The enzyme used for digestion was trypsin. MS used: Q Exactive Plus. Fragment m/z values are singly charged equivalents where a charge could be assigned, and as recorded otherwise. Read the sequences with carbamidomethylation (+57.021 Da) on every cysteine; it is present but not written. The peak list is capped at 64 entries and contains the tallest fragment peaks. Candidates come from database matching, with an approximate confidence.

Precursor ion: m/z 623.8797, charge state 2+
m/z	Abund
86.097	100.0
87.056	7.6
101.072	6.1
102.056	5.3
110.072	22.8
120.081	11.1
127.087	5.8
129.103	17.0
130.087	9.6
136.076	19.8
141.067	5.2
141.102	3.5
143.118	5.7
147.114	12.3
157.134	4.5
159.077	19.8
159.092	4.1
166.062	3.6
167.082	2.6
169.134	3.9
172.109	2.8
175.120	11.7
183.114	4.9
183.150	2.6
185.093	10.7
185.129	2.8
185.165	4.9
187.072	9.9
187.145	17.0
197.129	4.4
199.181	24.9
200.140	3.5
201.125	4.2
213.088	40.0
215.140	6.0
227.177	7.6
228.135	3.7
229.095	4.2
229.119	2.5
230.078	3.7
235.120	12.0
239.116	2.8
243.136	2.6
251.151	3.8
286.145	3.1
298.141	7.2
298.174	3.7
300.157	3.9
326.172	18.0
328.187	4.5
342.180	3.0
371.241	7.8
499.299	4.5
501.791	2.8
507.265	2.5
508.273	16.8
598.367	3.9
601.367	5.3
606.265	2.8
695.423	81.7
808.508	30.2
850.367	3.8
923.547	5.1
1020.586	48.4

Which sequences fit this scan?
  LLPDLPVQPVR [0.99]

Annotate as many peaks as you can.
86.10,imm L/I
101.07,imm Q
169.13,int(PV-CO)
175.12,y1
185.09,int(PD-CO)
197.13,int(PV)
199.18,a2
200.14,int(VQ-CO)
201.13,int(DL-CO)
213.09,int(PD)
227.18,b2
228.14,int(VQ)
229.12,int(DL)
326.17,int(LPD)
371.24,y3
499.30,y4
501.79,y9-H2O 2+
598.37,y5
695.42,y6
808.51,y7
1020.59,y9

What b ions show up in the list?
b2.